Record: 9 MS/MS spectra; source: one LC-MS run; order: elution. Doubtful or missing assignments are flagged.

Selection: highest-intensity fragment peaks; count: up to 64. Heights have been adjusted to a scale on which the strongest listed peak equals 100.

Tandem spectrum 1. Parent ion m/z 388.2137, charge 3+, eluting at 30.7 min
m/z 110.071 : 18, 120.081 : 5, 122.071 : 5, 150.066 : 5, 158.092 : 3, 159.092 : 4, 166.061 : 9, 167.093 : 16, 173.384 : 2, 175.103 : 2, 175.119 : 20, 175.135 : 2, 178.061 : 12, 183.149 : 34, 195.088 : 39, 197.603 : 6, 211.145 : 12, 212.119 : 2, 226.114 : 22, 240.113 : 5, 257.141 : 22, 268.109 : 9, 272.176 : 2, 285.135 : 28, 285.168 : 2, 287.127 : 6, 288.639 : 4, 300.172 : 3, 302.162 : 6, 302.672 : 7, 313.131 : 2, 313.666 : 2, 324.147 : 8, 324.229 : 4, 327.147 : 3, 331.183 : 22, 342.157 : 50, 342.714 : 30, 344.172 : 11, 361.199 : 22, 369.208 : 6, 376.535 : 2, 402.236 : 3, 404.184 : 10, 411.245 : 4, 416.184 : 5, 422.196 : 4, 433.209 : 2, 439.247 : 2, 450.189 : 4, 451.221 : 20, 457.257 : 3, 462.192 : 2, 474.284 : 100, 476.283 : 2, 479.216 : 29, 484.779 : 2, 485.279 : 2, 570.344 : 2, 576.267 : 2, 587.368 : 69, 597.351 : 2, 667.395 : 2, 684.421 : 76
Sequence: GHFHPLLWR, probability 0.99
Assignments: 110.071 imm. H, 120.081 imm. F, 158.092 y1-NH3, 159.092 imm. W, 167.093 a2, 175.119 y1, 183.149 int(PL-CO), 195.088 b2, 211.145 int(PL), 240.113 b4(2+), 257.141 int(HF-CO), 272.176 int(LW-CO), 285.135 int(HF), 288.639 b5(2+), 300.172 int(LW), 324.147 b3-H2O, 324.229 int(PLL), 342.157 b3, 342.714 y5(2+), 344.172 y2-NH3, 361.199 y2, 369.208 y8(3+), 411.245 y6(2+), 422.196 int(HFH), 451.221 a4, 457.257 y3-NH3, 474.284 y3, 479.216 b4, 484.779 y7(2+), 485.279 y7(2+) M+1, 570.344 y4-NH3, 576.267 b5, 587.368 y4, 667.395 y5-NH3, 684.421 y5

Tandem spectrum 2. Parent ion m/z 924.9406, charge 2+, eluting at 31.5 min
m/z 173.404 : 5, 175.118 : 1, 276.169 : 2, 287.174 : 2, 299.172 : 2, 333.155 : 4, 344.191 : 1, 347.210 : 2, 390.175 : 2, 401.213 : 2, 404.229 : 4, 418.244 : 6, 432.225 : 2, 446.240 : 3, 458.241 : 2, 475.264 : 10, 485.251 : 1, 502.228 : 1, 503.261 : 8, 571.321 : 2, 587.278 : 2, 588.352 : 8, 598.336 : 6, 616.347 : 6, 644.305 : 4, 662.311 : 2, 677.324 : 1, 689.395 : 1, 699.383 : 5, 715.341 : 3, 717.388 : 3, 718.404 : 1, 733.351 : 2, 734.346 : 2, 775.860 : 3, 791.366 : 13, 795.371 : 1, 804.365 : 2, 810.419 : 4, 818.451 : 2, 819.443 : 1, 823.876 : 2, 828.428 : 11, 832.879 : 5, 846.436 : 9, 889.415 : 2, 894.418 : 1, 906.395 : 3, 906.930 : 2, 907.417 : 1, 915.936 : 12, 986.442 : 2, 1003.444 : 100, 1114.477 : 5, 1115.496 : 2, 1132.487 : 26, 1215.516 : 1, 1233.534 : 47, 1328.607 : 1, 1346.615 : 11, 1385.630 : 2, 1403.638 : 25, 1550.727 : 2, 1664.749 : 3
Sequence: ALGGFGLTEPDGGSDAGATR, probability 0.99
Assignments: 175.118 y1, 276.169 y2, 299.172 b4, 347.210 y3, 404.229 y4, 418.244 a5, 446.240 b5, 458.241 y5-NH3, 475.264 y5, 485.251 b6-H2O, 502.228 y11(2+), 503.261 b6, 588.352 a7, 598.336 b7-H2O, 616.347 b7, 677.324 y7, 689.395 a8, 699.383 b8-H2O, 717.388 b8, 734.346 y8, 775.860 y16(2+), 791.366 y9, 795.371 y17-H2O(2+), 804.365 y17(2+), 823.876 y18-H2O(2+), 828.428 b9-H2O, 832.879 y18(2+), 846.436 b9, 889.415 y19(2+), 906.395 y10, 915.936 precursor-H2O(2+), 1003.444 y11, 1114.477 y12-H2O, 1132.487 y12, 1215.516 y13-H2O, 1233.534 y13, 1328.607 y14-H2O, 1346.615 y14, 1385.630 y15-H2O, 1403.638 y15, 1550.727 y16, 1664.749 y18

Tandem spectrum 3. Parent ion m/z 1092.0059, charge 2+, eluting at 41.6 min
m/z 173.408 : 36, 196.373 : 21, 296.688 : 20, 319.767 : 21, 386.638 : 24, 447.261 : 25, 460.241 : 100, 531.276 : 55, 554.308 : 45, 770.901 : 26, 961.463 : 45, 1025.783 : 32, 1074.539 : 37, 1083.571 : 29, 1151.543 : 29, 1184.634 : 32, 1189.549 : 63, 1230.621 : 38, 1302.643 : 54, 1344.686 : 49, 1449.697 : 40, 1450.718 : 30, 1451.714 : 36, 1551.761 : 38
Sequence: DIAADM[+15.9949]TFLDLEDSVAPSEK, probability 0.90
Assignments: 460.241 y4, 531.276 y5, 961.463 y9, 1074.539 y10, 1189.549 y11, 1302.643 y12, 1449.697 y13

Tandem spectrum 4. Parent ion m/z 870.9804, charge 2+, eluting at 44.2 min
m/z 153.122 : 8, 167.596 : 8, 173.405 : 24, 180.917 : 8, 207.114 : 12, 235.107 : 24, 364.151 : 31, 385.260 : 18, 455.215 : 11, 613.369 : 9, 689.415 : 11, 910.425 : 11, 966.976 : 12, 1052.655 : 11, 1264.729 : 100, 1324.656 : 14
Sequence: AYEIPDGAVVLLDPLR, probability 0.90
Assignments: 207.114 a2, 235.107 b2, 364.151 b3, 385.260 y3, 455.215 int(EIPD), 613.369 y5, 689.415 y13(2+), 1052.655 y10, 1264.729 y12

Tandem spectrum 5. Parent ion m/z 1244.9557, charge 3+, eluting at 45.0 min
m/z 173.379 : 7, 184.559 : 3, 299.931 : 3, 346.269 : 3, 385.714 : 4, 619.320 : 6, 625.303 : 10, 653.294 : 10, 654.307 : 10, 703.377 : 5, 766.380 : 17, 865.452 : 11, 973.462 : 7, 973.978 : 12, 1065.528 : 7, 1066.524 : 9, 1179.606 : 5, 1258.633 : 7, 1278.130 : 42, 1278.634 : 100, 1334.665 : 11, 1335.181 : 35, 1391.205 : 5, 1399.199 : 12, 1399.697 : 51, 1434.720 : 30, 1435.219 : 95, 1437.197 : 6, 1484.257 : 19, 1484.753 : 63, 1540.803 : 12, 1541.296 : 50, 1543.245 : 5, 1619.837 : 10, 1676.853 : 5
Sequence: AYFDGVLVAEIPAAALADEAPLYDRPQQEPAEFR, probability 0.90
Assignments: 619.320 y5, 625.303 a6, 653.294 b6, 766.380 b7, 865.452 b8, 973.462 y16(2+), 1065.528 b10, 1066.524 y18(2+), 1278.130 y23(2+), 1278.634 y23(2+) M+1, 1334.665 y24(2+), 1399.199 y25(2+), 1434.720 y26(2+), 1435.219 y26(2+) M+1, 1484.257 y27(2+), 1484.753 b28-NH3(2+), 1540.803 y28(2+)

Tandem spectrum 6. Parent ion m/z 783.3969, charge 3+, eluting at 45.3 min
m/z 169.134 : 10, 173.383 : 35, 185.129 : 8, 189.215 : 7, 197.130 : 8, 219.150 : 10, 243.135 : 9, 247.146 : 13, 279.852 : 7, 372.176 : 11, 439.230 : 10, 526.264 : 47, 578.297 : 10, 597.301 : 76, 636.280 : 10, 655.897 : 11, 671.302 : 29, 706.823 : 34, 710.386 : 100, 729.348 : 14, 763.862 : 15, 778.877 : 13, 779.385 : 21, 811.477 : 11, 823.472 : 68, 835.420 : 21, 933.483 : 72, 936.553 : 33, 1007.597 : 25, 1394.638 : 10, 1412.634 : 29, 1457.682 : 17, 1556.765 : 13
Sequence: VFFTTSGTEANDAALLLASTYR, probability 0.90
Assignments: 185.129 int(AL), 219.150 a2, 247.146 b2, 439.230 y3, 526.264 y4, 578.297 b5-H2O, 597.301 y5, 710.386 y6, 823.472 y7, 936.553 y8, 1007.597 y9, 1394.638 b14-H2O, 1412.634 b14

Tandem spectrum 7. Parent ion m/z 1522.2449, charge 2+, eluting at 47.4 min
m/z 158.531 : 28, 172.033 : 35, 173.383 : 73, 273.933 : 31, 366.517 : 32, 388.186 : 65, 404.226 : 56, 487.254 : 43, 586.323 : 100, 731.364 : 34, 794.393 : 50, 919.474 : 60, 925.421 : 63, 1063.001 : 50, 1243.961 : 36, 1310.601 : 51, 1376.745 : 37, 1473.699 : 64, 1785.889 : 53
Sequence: STQAVVLGYPEGGPLTYGSAGIMAGFDATGR, probability 0.90
Assignments: 388.186 b4, 404.226 y4, 487.254 b5, 586.323 b6, 794.393 y8, 919.474 b9, 925.421 y9, 1063.001 y22(2+), 1310.601 y14, 1473.699 y15

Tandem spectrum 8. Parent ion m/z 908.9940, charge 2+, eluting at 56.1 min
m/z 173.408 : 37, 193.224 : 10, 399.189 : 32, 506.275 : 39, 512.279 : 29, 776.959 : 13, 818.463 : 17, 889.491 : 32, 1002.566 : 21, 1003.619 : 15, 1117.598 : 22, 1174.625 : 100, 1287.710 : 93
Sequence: DSLTILGDLAQAISPFR, probability 0.90
Assignments: 399.189 b4-H2O, 506.275 y4, 512.279 b5-H2O, 818.463 y7, 889.491 y8, 1002.566 y9, 1117.598 y10, 1174.625 y11, 1287.710 y12

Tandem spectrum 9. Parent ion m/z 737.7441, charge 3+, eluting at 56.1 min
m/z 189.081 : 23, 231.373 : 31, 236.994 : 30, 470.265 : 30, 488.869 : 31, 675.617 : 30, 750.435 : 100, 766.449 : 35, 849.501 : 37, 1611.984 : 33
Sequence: DLGALLPQPLQDTVFAPLFR, probability 0.60 / none of these, probability 0.40
Assignments: 470.265 b5, 750.435 y6, 849.501 y7

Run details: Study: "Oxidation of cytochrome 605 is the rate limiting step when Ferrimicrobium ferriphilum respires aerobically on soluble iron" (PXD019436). The biological material was derived from Ferrimicrobium acidiphilum DSM 19497. Conditions of this sample: strain: DSM 19497; material: cells. Proteins were digested with trypsin. For these measurements the instrument was Orbitrap Fusion and fragmentation was done by HCD.